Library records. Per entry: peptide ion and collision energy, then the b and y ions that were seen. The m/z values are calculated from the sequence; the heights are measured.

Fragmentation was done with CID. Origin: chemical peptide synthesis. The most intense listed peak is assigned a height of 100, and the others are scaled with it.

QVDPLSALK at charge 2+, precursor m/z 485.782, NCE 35
147.113	9	y1
228.134	10	b2
260.197	15	y2
266.179	1	y5(2+)
314.705	100	y6(2+)
331.234	34	y3
343.161	4	b3
372.219	56	y7(2+)
418.266	62	y4
421.753	2	y8(2+)
440.214	1	b4
531.350	11	y5
553.298	1	b5
628.403	65	y6
640.330	1	b6
711.367	1	b7
743.430	54	y7
824.451	3	b8
842.498	2	y8

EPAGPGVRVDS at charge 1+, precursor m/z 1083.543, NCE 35
320.145	1	y3
452.214	3	b5
509.235	1	b6
575.315	1	y5
608.304	1	b7
632.336	1	y6
729.389	2	y7
764.405	2	b8
786.410	9	y8
857.448	16	y9
863.473	2	b9
954.500	100	y10
978.500	97	b10

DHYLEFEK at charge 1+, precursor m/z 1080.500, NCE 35
416.156	28	b3
423.224	4	y3
529.241	14	b4
552.266	15	y4
658.283	52	b5
665.350	22	y5
805.352	64	b6
828.414	34	y6
934.394	98	b7
965.473	100	y7

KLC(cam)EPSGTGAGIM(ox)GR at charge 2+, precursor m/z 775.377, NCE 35
232.140	1	y2
242.186	2	b2
339.174	1	y7(2+)
379.176	2	y3
402.217	3	b3
418.208	1	y9(2+)
437.210	1	b8(2+)
461.724	1	y10(2+)
492.260	1	y4
501.240	3	b10(2+)
510.251	9	y11(2+)
531.260	18	b4
549.281	7	y5
574.772	2	y12(2+)
586.292	1	b12(2+)
620.318	10	y6
628.312	2	b5
654.787	4	y13(2+)
677.340	10	y7
711.329	10	y14(2+)
715.344	4	b6
778.388	1	y8
835.409	7	y9
873.413	5	b8
922.441	5	y10
930.435	2	b9
1001.472	9	b10
1019.494	100	y11
1058.494	2	b11
1148.536	15	y12
1171.578	5	b12
1308.567	17	y13
1318.613	2	b13
1375.634	1	b14
1421.651	6	y14

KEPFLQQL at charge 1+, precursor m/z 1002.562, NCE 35
355.198	1	b3
388.219	2	y3
501.303	2	y4
502.266	4	b4
615.350	17	b5
648.372	1	y5
743.409	21	b6
745.424	100	y6
871.467	27	b7
874.467	7	y7

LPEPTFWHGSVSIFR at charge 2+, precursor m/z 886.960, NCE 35
322.187	5	y2
340.187	5	b3
383.216	4	y7(2+)
435.271	3	y3
451.746	1	y8(2+)
522.303	10	y4
533.261	2	b9(2+)
538.287	3	b5
576.777	3	b10(2+)
618.320	5	y10(2+)
621.372	4	y5
626.311	2	b11(2+)
669.828	5	b12(2+)
685.356	10	b6
708.404	20	y6
717.370	100	y12(2+)
726.370	5	b13(2+)
765.425	33	y7
781.891	11	y13(2+)
830.418	32	y14(2+)
871.435	12	b7
902.484	33	y8
1008.494	8	b8
1065.515	3	b9
1088.564	23	y9
1152.547	3	b10
1235.632	14	y10
1251.616	5	b11
1336.680	2	y11
1338.648	2	b12
1433.732	19	y12
1451.732	1	b13
1562.775	7	y13
1598.800	4	b14

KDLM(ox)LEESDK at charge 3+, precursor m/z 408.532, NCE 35
147.113	2	y1
175.090	2	y3(2+)
179.110	1	b3(2+)
244.129	3	b2
252.628	19	b4(2+)
262.140	3	y2
304.132	8	y5(2+)
309.170	15	b5(2+)
349.172	19	y3
357.213	12	b3
360.674	17	y6(2+)
373.691	89	b6(2+)
434.192	4	y7(2+)
438.213	10	b7(2+)
478.214	100	y4
481.729	3	b8(2+)
490.734	8	y8(2+)
504.249	53	b4
539.242	3	b9(2+)
548.247	3	y9(2+)
607.257	25	y5
617.333	32	b5
720.341	9	y6
746.375	5	b6
867.376	1	y7
875.418	1	b7
962.450	1	b8

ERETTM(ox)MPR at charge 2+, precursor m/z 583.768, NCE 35
175.119	3	y1
272.172	8	y2
286.151	3	b2
309.148	1	b5(2+)
326.151	1	y5(2+)
403.212	6	y3
415.194	3	b3
441.196	4	y7(2+)
448.186	2	b7(2+)
496.712	8	b8(2+)
516.241	6	b4
519.247	100	y8(2+)
550.248	14	y4
617.289	3	b5
651.295	4	y5
752.343	10	y6
764.324	7	b6
881.386	13	y7
895.365	10	b7
992.418	6	b8
1037.487	4	y8

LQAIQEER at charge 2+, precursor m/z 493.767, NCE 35
175.119	1	y1
242.150	34	b2
281.135	1	y4(2+)
304.162	6	y2
313.187	16	b3
337.677	1	y5(2+)
373.196	1	y6(2+)
426.271	8	b4
433.204	6	y3
437.225	5	y7(2+)
554.330	3	b5
561.263	20	y4
674.347	20	y5
683.372	3	b6
745.384	100	y6
812.415	2	b7
873.442	1	y7